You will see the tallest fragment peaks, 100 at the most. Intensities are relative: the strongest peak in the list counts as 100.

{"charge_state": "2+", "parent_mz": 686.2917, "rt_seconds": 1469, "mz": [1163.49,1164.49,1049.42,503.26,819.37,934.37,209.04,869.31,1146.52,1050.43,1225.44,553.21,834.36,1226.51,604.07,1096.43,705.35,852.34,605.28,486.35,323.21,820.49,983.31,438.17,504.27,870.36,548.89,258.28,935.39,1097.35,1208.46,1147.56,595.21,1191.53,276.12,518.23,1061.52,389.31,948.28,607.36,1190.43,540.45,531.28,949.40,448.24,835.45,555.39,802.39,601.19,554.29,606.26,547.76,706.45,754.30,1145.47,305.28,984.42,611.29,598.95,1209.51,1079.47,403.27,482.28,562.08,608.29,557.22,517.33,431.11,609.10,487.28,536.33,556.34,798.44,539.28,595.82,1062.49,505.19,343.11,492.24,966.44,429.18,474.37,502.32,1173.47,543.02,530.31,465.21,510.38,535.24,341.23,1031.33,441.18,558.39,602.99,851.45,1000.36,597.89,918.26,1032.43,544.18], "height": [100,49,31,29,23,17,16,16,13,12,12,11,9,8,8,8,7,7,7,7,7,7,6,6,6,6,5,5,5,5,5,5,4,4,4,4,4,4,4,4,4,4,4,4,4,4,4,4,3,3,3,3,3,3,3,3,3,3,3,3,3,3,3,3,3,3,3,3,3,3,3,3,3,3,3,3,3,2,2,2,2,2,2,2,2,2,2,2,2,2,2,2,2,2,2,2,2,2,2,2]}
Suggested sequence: AHNDDNSDNLEK
How sure: very strong, 99%
PTMs: none | Calculated monoisotopic mass: 1370.5699 Da | Error: -0.7 ppm | Bonds covered: 10 of 11 | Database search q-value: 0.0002 | Protein match: diguanylate cyclase (B9G79_14755, A0A1Z3NB86) | Protein positions: 2-13 | Species: Bdellovibrio bacteriovorus
What each peak is: 209.04 -> b2 | 276.12 -> y2 | 323.21 -> b3 | 389.31 -> y3 | 438.17 -> b4 | 503.26 -> y4 | 504.27 -> y4 13C | 535.24 -> b5-H2O | 553.21 -> b5 | 554.29 -> b5 13C | 705.35 -> y6 | 706.45 -> y6 13C | 754.30 -> b7 | 802.39 -> y7-NH3 | 819.37 -> y7 | 820.49 -> y7 13C | 852.34 -> b8-NH3 | 869.31 -> b8 | 870.36 -> b8 13C | 934.37 -> y8 | 935.39 -> y8 13C | 983.31 -> b9 | 984.42 -> b9 13C | 1049.42 -> y9 | 1050.43 -> y9 13C | 1079.47 -> b10-NH3 | 1096.43 -> b10 | 1097.35 -> b10 13C | 1145.47 -> y10-H2O | 1146.52 -> y10-NH3 | 1147.56 -> y10-NH3 13C | 1163.49 -> y10 | 1164.49 -> y10 13C | 1208.46 -> b11-NH3 | 1209.51 -> b11-NH3 13C | 1225.44 -> b11 | 1226.51 -> b11 13C

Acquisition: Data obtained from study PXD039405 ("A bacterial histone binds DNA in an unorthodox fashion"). Conditions of this sample: organism: Bdellovibrio bacteriovorus; material: cells; extract: sucrose gradient top fraction (soluble cytosolic proteins); method: LTQ Orbitrap Velos, CID, 120 min stepped gradient. Proteins were digested with trypsin. MS/MS fragmentation: CID. Fragment masses are of low resolution, good to about 0.5 m/z.